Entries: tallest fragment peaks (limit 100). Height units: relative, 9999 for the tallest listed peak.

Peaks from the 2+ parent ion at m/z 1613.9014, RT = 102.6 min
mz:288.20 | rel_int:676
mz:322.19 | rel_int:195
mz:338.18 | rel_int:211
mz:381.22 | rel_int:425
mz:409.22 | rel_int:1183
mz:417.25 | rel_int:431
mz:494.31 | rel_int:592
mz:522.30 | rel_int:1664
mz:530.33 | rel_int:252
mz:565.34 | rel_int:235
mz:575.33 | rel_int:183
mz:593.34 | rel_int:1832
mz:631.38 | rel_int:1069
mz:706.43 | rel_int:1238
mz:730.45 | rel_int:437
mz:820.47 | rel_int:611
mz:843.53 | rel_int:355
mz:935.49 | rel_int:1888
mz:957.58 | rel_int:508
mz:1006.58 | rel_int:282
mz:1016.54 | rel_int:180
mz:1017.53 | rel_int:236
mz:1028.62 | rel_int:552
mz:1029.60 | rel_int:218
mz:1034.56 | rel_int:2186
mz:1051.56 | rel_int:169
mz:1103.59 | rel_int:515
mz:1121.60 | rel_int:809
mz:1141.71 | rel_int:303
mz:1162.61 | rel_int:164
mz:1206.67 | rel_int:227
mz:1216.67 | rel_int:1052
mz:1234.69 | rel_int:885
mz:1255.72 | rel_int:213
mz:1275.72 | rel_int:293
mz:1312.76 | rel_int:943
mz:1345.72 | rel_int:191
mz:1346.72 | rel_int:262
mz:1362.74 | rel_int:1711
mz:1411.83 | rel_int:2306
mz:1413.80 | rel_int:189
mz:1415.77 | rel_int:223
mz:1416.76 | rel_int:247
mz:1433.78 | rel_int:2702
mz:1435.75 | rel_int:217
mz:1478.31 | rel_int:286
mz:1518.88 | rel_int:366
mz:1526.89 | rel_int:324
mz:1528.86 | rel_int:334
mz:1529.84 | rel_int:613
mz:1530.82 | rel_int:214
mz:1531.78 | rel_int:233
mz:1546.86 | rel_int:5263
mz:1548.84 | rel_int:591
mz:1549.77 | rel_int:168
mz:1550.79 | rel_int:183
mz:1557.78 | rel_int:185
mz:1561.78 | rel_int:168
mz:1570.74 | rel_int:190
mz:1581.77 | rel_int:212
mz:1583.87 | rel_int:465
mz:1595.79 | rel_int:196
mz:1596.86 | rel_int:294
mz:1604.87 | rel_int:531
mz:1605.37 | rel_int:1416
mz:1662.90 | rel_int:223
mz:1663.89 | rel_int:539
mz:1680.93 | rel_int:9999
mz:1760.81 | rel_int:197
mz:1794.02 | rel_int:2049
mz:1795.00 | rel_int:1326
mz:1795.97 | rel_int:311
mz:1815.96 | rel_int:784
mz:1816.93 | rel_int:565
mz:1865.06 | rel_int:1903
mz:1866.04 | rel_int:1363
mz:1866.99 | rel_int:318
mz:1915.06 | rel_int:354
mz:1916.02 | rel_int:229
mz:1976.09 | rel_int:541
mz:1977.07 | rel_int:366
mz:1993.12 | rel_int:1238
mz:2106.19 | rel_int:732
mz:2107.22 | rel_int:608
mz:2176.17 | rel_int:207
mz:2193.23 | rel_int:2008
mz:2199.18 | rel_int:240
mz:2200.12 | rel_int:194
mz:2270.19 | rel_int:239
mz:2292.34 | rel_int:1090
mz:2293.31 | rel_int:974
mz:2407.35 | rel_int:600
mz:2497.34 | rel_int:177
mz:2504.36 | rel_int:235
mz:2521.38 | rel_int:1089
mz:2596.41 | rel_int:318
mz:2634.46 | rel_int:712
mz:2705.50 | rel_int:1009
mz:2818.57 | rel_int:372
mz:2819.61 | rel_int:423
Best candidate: SLAHLALNDVSLQALPGDVGNLANLVTLELR [0.99]
Calculated mass: 3225.7721 Da | Matched intensity: 82% | Source protein: Protein scribble homolog (SCRIB, Q14160) | Protein's organism: Homo sapiens | Order not fixed by the main ion series: S1-A3, G17-D18, L30-R31
Fragment matches: 288.20 [y2] | 322.19 [internal LAH] | 381.22 [a4] | 409.22 [b4] | 417.25 [y3] | 494.31 [a5] | 522.30 [b5] | 530.33 [y4] | 575.33 [b6-H2O] | 593.34 [b6] | 631.38 [y5] | 706.43 [b7] | 730.45 [y6] | 820.47 [b8] | 843.53 [y7] | 935.49 [b9] | 957.58 [y8] | 1016.54 [b10-H2O] | 1017.53 [b10-NH3] | 1028.62 [y9] | 1034.56 [b10] | 1103.59 [b11-H2O] | 1121.60 [b11] | 1141.71 [y10] | 1216.67 [b12-H2O] | 1234.69 [b12] | 1255.72 [y11] | 1312.76 [y12] | 1345.72 [b13-NH3] | 1346.72 [b13-NH3 isotope] | 1362.74 [b13] | 1411.83 [y13] | 1415.77 [b14-H2O] | 1416.76 [b14-NH3] | 1433.78 [b14] | 1478.31 [y28^2] | 1528.86 [b15-H2O] | 1529.84 [b15-NH3] | 1546.86 [b15] | 1583.87 [y15] | 1604.87 [prec-H2O^2] | 1605.37 [prec-NH3^2] | 1662.90 [y16-H2O] | 1663.89 [y16-NH3] | 1680.93 [y16] | 1794.02 [y17] | 1815.96 [b18] | 1865.06 [y18] | 1915.06 [b19] | 1976.09 [y19-NH3] | 1993.12 [y19] | 2106.19 [y20] | 2176.17 [y21-NH3] | 2193.23 [y21] | 2199.18 [b22] | 2270.19 [b23] | 2407.35 [y23] | 2497.34 [b25] | 2504.36 [y24-NH3] | 2521.38 [y24] | 2596.41 [b26] | 2634.46 [y25] | 2705.50 [y26] | 2818.57 [y27]

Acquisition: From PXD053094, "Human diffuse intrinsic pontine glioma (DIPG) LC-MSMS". The sample was prepared from Homo sapiens. Conditions of this sample: material: anti-Flag immunoprecipitate from whole-cell lysate; extract: Flag affinity pull-down, SDS-PAGE gel bands. Enzyme: trypsin. Run on Q Exactive HF, fragmented with HCD.